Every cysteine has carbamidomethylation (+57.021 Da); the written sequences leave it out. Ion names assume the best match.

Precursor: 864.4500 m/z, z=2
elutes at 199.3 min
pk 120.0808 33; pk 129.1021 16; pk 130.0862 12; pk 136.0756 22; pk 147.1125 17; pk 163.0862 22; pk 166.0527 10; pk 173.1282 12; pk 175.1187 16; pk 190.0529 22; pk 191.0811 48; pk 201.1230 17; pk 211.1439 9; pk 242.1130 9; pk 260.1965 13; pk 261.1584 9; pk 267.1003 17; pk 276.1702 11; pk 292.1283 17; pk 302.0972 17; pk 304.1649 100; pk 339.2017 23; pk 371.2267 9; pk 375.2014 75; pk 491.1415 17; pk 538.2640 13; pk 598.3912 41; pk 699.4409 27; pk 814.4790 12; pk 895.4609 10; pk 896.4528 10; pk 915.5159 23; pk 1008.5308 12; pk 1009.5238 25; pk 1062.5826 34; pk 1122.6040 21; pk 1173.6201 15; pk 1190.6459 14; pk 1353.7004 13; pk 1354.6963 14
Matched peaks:
- 147.1125: y1+
- 260.1965: y2+
- 598.3912: y5+
- 699.4409: y6+
- 915.5159: y8+
- 1062.5826: y9+
- 1190.6459: y10+
- 1353.7004: y11+
- 191.0811: b1+
- 304.1649: b2+
- 375.2014: b3+
- 538.2640: b4+
- 129.1021: y1-H2O+
- 130.0862: y1-NH3+
- 371.2267: y3-NH3+
- 1173.6201: y10-NH3+
- 163.0862: a1+
- 276.1702: a2+
- 211.1439: internal PL
- 292.1283: internal YQ
- 339.2017: internal PLQ
- 120.0808: imm. F
- 136.0756: imm. Y
- 1354.6963: y11+ 13C
ID: [Carbamyl]-FIAYQFTDTPLQIK
Match probability: 0.99
Other candidates: none close
Mods: carbamylation on the N-terminus | Chemical formula: C82H122N18O23 | Precursor mass error: -4.4 ppm | Intensity explained: 73% | Protein match: Transcription elongation factor SPT5 (SUPT5H, O00267) | Position in protein: 200-213 | Protein's organism: Homo sapiens | Stretches of unproven order: T7-D8, P10-Q12

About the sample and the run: The biological source of the sample is Homo sapiens. The sample: run type: fraction series; strain: HEK293; material: cells; dose: 250 µg peptide; fraction: 01. The peptides result from digestion with trypsin. Spectra were acquired by HCD fragmentation.